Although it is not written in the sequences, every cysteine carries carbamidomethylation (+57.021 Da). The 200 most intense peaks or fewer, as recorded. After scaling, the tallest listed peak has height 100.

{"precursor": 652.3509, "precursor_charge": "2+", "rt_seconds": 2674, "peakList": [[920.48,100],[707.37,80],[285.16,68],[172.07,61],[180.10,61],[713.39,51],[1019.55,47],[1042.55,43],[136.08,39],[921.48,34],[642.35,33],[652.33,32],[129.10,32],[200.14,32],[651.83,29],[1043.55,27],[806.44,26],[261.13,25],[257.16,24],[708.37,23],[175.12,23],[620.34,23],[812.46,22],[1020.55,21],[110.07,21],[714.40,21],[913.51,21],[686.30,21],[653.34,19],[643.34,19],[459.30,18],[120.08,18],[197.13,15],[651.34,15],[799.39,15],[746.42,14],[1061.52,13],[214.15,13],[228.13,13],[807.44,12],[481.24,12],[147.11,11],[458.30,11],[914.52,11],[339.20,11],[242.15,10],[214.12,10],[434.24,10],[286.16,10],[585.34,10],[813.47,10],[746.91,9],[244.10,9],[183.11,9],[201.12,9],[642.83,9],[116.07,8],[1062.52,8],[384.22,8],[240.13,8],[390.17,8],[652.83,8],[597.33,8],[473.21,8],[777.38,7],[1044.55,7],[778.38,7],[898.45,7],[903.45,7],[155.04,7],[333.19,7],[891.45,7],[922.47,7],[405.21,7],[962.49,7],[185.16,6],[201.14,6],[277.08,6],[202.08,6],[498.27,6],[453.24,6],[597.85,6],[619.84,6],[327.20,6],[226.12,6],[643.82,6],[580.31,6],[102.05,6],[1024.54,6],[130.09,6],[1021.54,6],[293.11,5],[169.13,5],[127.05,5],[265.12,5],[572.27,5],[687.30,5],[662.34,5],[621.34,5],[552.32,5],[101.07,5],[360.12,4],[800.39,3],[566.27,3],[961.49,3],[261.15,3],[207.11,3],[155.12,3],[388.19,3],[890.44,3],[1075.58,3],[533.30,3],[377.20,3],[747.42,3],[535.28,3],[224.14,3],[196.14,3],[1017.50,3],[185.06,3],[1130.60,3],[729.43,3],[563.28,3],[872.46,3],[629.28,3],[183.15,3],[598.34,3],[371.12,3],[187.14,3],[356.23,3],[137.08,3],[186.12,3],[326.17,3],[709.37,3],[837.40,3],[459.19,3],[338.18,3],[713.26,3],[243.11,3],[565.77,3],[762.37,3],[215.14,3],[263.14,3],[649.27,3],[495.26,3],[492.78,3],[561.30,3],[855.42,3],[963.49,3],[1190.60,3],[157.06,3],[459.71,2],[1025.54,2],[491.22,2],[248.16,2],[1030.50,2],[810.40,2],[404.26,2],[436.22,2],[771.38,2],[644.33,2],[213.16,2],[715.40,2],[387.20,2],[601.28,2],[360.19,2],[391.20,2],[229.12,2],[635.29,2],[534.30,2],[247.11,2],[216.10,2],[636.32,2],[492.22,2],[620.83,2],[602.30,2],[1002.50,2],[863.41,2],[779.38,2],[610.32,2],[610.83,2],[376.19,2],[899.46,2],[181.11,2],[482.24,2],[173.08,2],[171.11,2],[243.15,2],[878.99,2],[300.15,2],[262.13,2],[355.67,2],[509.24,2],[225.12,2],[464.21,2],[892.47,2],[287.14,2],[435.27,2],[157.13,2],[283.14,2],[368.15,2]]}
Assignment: GNIVNVSSVTGTR
Reliability: 99%
Elemental formula: C53H94N18O20; Theoretical neutral mass: 1302.6892 Da; Error: -1.5 ppm; Bonds covered: 10 of 12; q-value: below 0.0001; From protein: Ketoreductase domain-containing protein (A0A7M7LJY3); Protein positions: 131-143; Species: Nasonia vitripennis; Neutral mass: 1302.687 Da; Stretches of unproven order: G1-N2, G11-T12
Peak identities: b2-NH3 155.04, b2 172.07, b2 M+1 173.08, y1 175.12, a3 257.16, b3 285.16, b3 M+1 286.16, internal NIV 327.20, y3 333.19, a4 356.23, b4 384.22, y4 434.24, b5-NH3 481.24, b5-NH3 M+1 482.24, b5 498.27, y5 533.30, y5 M+1 534.30, b6-NH3 580.31, b6 597.33, y6 620.34, y6 M+1 621.34, p-H2O^2 643.34, y7 707.37, y7 M+1 708.37, y7 M+2 709.37, y8 806.44, y8 M+1 807.44, y9-NH3 903.45, y9 920.48, y9 M+1 921.48, y10 1019.55, y10 M+1 1020.55
Looks chimeric with: LM[Oxidation]ETVAGPLAER (2+), giving b2 261.13, b3 390.17, y5 585.34, y6 642.35, y7 713.39, y8 812.46, y9 913.51, y10 1042.55

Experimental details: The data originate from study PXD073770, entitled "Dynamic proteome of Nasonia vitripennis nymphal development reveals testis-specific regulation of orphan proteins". organism=Nasonia vitripennis. The protease here was trypsin. Data acquired on Q Exactive HF.